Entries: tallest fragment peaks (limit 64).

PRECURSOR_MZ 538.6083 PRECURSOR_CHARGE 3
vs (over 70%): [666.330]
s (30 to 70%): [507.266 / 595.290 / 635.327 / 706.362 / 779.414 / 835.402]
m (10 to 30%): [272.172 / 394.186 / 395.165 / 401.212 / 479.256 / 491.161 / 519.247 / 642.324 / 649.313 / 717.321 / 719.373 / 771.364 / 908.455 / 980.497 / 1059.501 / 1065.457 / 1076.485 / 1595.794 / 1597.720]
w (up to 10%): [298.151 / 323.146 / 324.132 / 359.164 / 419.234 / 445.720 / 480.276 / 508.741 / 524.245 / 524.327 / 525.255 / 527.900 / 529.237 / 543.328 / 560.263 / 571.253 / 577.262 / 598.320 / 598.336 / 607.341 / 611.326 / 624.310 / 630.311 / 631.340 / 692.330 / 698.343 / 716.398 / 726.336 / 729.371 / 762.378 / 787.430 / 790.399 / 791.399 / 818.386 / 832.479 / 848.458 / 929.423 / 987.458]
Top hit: (cam)-HQALQAEIAGHEPR
Certainty: possible, 40%
Other possibilities: H(cam)QALQAEIAGHEPR (unlikely, 35%)
Annotation (best match): 272.172 y(2) +PR; 401.212 y(3) +E; 595.290 y(5) +GH; 298.151 y(5)(2+); 666.330 y(6) +A; 779.414 y(7) +I; 908.455 y(8) +E; 323.146 b(2) +(cam)-HQ; 394.186 b(3) +A; 507.266 b(4) +L; 635.327 b(5) +Q; 706.362 b(6) +A; 835.402 b(7) +E; 762.378 y(7)-NH3; 818.386 b(7)-NH3; 324.132 int. GHE; 395.165 int. AGHE

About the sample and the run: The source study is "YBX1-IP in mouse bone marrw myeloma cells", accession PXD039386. The sample was obtained from Mus musculus. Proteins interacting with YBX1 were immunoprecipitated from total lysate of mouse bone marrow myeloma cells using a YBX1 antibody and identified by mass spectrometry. Enzyme used for proteolysis: trypsin. Fragmentation by CID; spectra measured on Q Exactive HF.